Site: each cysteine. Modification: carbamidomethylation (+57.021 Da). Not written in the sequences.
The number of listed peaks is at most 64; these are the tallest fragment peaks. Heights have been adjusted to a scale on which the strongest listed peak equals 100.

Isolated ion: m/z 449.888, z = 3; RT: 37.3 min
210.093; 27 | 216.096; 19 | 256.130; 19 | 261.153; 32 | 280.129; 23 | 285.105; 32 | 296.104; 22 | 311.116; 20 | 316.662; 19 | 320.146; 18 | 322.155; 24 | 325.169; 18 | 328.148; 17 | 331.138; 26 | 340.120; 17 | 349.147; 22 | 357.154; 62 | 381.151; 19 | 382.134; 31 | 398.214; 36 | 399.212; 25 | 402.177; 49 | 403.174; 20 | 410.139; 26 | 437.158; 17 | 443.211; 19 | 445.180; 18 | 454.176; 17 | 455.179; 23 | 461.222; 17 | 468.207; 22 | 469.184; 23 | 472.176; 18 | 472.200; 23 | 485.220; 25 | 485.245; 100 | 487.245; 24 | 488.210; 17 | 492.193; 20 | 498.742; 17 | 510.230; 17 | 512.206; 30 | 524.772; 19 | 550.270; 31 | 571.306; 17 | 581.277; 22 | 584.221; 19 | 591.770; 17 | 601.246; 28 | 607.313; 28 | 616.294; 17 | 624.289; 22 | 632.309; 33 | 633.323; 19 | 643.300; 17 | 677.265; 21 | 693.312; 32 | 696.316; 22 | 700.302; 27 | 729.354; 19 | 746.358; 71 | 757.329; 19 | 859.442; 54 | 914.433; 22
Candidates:
1. WNTSINFSHNK [confident, 99%]
Mods: none; Formula: C60H86N18O18; Backbone bonds with an ion: 8 of 10; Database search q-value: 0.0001; From protein: TonB-linked outer membrane protein, SusC/RagA family (SAMN05444388_102201, A0A1M5IPM4); Residues: 836-846; Measured neutral mass: 1346.642 Da; Order taken from the database: N2-T3, N10-K11
Peaks accounted for:
261.153	y2
316.662	y5^2
331.138	internal-NFS-H2O
349.147	internal-NFS
398.214	y3
402.177	b3
472.176	b4-NH3
485.245	y4
581.277	y10^2
632.309	y5
746.358	y6
859.442	y7

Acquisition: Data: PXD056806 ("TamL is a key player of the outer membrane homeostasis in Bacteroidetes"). organism=Flavobacterium johnsoniae. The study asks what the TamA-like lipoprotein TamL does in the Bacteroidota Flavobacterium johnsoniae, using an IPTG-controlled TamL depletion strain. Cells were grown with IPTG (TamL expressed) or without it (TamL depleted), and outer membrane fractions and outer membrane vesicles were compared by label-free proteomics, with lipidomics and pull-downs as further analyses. Proteins were cut into peptides with trypsin. Acquired on timsTOF Pro.